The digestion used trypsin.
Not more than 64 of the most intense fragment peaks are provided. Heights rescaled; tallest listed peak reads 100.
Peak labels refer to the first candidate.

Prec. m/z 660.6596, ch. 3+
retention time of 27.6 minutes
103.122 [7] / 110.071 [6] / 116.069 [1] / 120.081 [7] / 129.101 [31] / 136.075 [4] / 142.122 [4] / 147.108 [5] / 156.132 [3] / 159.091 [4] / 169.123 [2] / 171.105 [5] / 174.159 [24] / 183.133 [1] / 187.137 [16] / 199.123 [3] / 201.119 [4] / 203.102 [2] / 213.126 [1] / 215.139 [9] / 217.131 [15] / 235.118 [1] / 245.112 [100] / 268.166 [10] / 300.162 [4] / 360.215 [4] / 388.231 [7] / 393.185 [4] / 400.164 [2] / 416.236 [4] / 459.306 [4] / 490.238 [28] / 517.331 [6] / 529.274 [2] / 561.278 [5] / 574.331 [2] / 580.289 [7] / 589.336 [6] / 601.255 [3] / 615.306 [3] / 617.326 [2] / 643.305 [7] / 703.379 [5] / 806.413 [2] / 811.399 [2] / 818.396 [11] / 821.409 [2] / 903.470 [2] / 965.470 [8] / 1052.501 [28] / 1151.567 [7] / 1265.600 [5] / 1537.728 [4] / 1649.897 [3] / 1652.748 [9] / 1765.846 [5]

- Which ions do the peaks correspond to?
  y4 at 459.31 | y5 at 574.33 | y6 at 703.38 | y7 at 818.40 | y8 at 965.47 | y9 at 1052.50 | y10 at 1151.57 | y11 at 1265.60 | y14 at 1537.73 | y15 at 1652.75 | y16 at 1765.85 | b2 at 215.14 | b8-H2O at 811.40 | imm(F) at 120.08

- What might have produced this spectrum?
  ITIDGNTNVSFDEDVGKR - 0.99

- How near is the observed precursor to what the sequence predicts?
  Calculated m/z: 660.6605; error: -1.3 ppm.